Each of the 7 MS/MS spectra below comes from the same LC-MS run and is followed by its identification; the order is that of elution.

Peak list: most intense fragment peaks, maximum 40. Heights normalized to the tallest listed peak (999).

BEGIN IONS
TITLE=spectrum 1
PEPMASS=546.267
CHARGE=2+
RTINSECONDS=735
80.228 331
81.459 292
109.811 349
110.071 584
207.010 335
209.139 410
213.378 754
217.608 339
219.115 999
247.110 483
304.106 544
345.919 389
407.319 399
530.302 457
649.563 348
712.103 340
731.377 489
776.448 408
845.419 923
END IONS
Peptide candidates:
1. M(+15.99)VNSNGGQIR: 90%
Fragment annotation: 219.12 is a2, 845.42 is y8, 731.38 is y7, 247.11 is b2, 530.30 is y5

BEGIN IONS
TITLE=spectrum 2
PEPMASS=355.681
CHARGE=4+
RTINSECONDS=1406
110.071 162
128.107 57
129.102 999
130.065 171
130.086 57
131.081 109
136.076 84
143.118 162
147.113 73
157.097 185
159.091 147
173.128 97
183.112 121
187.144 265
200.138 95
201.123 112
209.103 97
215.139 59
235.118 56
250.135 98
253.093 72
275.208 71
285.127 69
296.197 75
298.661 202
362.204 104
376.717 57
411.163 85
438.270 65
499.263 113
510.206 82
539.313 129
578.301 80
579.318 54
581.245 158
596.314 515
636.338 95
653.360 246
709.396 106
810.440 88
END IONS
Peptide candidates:
1. SAHDWAVNTYKK: 99%
Fragment annotation: 129.10 is y1-H2O, 653.36 is y5, 110.07 is Imm-H, 159.09 is Imm-W, 539.31 is y4, 131.08 is a2, 636.34 is y5-NH3, 411.16 is b4, 136.08 is Imm-Y, 510.21 is int(AHDW), 147.11 is y1, 275.21 is y2, 438.27 is y3, 130.09 is y1-NH3, 376.72 is y6²⁺
Probable co-eluting peptide: GVVTLPHGTGK, 3+, precursor 355.87. Ions: 157.10 is b2, 362.20 is y4, 499.26 is y5, 596.31 is y6, 709.40 is y7, 810.44 is y8

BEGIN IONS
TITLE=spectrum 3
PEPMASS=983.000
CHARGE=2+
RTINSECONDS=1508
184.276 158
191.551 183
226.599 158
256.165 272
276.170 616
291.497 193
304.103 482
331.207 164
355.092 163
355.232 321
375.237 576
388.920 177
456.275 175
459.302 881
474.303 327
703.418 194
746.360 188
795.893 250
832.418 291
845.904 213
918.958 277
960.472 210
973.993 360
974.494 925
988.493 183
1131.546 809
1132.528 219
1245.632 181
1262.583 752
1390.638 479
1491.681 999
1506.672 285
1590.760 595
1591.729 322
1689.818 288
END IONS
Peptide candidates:
1. FKVVTQMGNQGGSGDGVRK: 99%
Fragment annotation: 1491.68 is y15, 974.49 is parent-NH3²⁺, 459.30 is y4, 1131.55 is y12, 1262.58 is y13, 276.17 is b2, 1590.76 is y16, 375.24 is b3, 1390.64 is y14, 973.99 is parent-H2O²⁺, 474.30 is b4, 832.42 is y9, 1689.82 is y17, 1506.67 is b15, 795.89 is y16²⁺, 960.47 is y10, 703.42 is b6, 746.36 is y15²⁺, 988.49 is b9-NH3

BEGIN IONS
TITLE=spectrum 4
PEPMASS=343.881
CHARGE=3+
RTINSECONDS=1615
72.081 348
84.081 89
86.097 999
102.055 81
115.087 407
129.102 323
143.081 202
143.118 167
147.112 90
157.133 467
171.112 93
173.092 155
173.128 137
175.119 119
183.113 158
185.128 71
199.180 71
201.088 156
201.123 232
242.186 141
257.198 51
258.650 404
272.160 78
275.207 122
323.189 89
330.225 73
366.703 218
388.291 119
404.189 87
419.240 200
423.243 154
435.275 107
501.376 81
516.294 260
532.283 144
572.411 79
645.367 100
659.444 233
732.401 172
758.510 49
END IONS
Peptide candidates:
1. AAEVSAILKK: 99%
Fragment annotation: 86.10 is Imm-L/I, 115.09 is a2, 72.08 is Imm-V, 129.10 is y1-H2O, 659.44 is y6, 143.08 is b2, 275.21 is y2, 388.29 is y3, 435.28 is y8-H2O²⁺, 147.11 is y1, 84.08 is Imm-K-NH3, 501.38 is y4, 102.06 is Imm-E, 572.41 is y5, 272.16 is int(SAI), 330.23 is y6²⁺, 257.20 is y2-H2O, 758.51 is y7

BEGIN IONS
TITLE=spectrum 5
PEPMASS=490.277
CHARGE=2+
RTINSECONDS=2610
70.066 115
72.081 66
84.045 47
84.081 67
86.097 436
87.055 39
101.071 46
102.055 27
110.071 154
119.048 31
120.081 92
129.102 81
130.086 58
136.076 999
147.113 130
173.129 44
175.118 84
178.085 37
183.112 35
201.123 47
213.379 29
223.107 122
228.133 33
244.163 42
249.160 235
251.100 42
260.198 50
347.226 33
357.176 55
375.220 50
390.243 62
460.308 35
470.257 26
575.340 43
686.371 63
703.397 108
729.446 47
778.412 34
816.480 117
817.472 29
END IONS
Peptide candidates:
1. YLQDLSIK: 99%
Fragment annotation: 136.08 is Imm-Y, 86.10 is Imm-L/I, 249.16 is a2, 147.11 is y1, 816.48 is y7, 703.40 is y6, 129.10 is y1-H2O, 84.08 is Imm-K-NH3, 686.37 is y6-NH3, 130.09 is y1-NH3, 357.18 is int(LQD), 260.20 is y2, 84.05 is Imm-Q-NH3, 201.12 is int(LS), 101.07 is Imm-Q, 173.13 is int(LS-CO), 575.34 is y5, 183.11 is int(LS-H2O), 460.31 is y4, 347.23 is y3, 470.26 is int(LQDL)

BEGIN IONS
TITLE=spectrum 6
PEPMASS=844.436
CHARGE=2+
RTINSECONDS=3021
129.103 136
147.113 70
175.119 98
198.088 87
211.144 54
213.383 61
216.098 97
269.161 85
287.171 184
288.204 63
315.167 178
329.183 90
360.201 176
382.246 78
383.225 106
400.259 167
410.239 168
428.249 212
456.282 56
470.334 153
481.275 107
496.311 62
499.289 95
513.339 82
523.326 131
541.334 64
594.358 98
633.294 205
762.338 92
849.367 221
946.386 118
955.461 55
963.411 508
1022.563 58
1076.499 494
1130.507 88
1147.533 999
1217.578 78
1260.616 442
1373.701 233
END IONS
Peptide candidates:
1. GTGVLIALNSEGTDANR: 99%
Fragment annotation: 1147.53 is y11, 963.41 is y9, 1076.50 is y10, 1260.62 is y12, 1373.70 is y13, 849.37 is y8, 428.25 is b5, 633.29 is y6, 287.17 is a4, 315.17 is b4, 360.20 is y3, 410.24 is b5-H2O, 523.33 is b6-H2O, 946.39 is y9-NH3, 594.36 is b7-H2O, 175.12 is y1, 216.10 is b3, 762.34 is y7, 1130.51 is y11-NH3, 198.09 is b3-H2O, 513.34 is a6, 541.33 is b6

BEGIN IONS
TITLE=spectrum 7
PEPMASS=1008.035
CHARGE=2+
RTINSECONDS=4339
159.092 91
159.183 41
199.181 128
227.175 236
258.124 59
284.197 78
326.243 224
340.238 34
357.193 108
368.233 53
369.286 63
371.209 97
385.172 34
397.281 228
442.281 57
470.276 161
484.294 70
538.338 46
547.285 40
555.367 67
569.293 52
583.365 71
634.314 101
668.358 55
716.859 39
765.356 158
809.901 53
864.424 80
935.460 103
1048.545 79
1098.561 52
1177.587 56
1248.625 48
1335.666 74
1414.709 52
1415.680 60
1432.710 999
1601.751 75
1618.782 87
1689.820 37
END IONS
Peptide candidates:
1. LIVAWPSAELAVMSGNSAAK: 99%
Fragment annotation: 1432.71 is y15, 227.18 is b2, 397.28 is b4, 326.24 is b3, 470.28 is int(IVAW), 765.36 is y8, 199.18 is a2, 357.19 is int(VAW), 935.46 is y10, 634.31 is y7, 159.09 is Imm-W, 1618.78 is y16, 864.42 is y9, 1048.55 is y11, 284.20 is int(IVA), 1601.75 is y16-NH3, 1335.67 is y14, 583.37 is b5, 555.37 is a5, 369.29 is a4, 1415.68 is y15-NH3, 258.12 is int(AW), 1177.59 is y12, 809.90 is y16²⁺, 569.29 is int(PSAELA), 1414.71 is y15-H2O, 1248.63 is y13, 547.29 is y6, 716.86 is y15²⁺, 1689.82 is y17, 385.17 is int(PSAE)

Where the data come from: Sample organism: Maribacter sp. MAR_2009_72. Sample conditions: strain: MAR_2009_72 (DSM 29384); material: cells; medium: HaHa_100V with 0.3 g/L casamino acids; treatment: galactose; dose: 2 g/L; time: harvest at OD600 0.25. Digestion enzyme: trypsin. Mass spectrometer: Q Exactive HF. Fragmentation method: HCD.